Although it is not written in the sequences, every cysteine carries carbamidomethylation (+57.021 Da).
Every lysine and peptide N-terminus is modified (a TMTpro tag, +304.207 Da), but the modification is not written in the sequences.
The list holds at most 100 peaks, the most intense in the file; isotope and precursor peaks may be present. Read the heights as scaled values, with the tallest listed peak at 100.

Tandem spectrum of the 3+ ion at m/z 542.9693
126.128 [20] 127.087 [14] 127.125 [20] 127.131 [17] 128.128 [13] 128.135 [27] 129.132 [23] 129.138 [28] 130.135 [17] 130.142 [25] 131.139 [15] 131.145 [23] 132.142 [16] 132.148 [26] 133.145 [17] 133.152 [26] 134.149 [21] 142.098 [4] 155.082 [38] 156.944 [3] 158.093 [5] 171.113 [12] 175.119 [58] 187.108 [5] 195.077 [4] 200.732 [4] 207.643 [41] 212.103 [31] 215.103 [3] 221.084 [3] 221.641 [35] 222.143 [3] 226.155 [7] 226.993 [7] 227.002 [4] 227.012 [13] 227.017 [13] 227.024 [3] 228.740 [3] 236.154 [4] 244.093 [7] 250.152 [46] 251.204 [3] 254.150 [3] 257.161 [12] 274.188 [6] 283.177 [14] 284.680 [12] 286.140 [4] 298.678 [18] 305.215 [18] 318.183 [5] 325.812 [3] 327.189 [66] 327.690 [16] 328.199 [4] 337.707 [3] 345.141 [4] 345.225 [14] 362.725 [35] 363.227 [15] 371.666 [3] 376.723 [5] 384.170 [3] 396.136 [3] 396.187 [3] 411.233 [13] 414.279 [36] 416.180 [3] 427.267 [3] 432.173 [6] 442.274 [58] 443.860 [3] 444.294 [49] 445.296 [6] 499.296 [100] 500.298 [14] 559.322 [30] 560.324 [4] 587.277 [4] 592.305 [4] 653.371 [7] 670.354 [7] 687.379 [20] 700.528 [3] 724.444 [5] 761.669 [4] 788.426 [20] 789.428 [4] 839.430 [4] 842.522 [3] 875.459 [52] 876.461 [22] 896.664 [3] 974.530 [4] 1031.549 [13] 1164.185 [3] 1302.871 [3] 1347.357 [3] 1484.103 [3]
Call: HGPGVSTQDVAVR (0.99)
Modifications: only the fixed ones; Share of listed intensity explained: 83%; Source protein: Neogenin (Neo1, P97603); Location: 584-596; Taxon: Rattus norvegicus; Precursor neutral mass: 1625.886 Da
Fragment matches: 499.296 [b2], 327.189 [b4^2], 442.274 [b1], 175.119 [y1], 875.459 [y8], 444.294 [y4], 250.152 [b2^2], 155.082 [internal-GP], 414.279 [a1], 221.641 [b1^2], 212.103 [internal-GPG], 559.322 [y5], 129.138 [tag reporter], 128.135 [tag reporter], 132.148 [tag reporter], 133.152 [tag reporter], 130.142 [tag reporter], 129.132 [tag reporter], 131.145 [tag reporter], 876.461 [y8 iso1], 134.149 [tag reporter], 126.128 [tag reporter], 687.379 [y6], 788.426 [y7], 127.125 [tag reporter], 298.678 [b3^2], 305.215 [cleaved tag], 133.145 [tag reporter], 130.135 [tag reporter], 127.131 [tag reporter], 327.690 [b4^2 iso1], 132.142 [tag reporter], 131.139 [tag reporter], 345.225 [y3], 127.087 [internal-GP-28], 500.298 [b2 iso1], 128.128 [tag reporter], 411.233 [b6-18^2], 1031.549 [y10], 257.161 [y2-17], 171.113 [internal-VA], 244.093 [internal-QD], 670.354 [y6-17], 653.371 [b4], 445.296 [y4 iso1], 432.173 [internal-STQD], 274.188 [y2], 318.183 [b4-18^2], 158.093 [y1-17], 376.723 [b5^2], 187.108 [internal-VS], 789.428 [y7 iso1], 345.141 [internal-TQD], 328.199 [y3-17], 286.140 [internal-DVA], 592.305 [b9^2], 974.530 [y9], 560.324 [y5 iso1], 427.267 [y4-17], 222.143 [b1^2 iso1], 215.103 [internal-DV], 254.150 [internal-PGV]

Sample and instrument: Material from Rattus norvegicus was analysed. Experimental condition: material: whole brain. Cleaved with trypsin. Instrument: Orbitrap Fusion (fragmentation by HCD).